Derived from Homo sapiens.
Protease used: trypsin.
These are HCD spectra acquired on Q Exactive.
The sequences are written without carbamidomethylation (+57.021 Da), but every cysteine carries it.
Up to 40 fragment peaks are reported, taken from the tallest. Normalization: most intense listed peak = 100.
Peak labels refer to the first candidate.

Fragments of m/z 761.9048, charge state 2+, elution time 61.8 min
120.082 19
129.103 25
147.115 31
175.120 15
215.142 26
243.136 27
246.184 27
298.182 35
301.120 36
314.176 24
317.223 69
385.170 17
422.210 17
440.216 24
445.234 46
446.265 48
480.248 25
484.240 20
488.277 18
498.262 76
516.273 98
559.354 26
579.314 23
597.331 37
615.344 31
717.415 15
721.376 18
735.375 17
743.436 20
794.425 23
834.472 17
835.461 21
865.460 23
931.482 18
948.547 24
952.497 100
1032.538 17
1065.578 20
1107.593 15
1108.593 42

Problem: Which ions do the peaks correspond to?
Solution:
- y1, 175.120
- y8, 794.425
- y9, 865.460
- y10, 952.497
- y11, 1065.578
- b2, 243.136
- b4-H2O, 440.216
- a2, 215.142
- imm. F, 120.082

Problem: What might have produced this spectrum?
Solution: EINTISASFGGLASR - 99%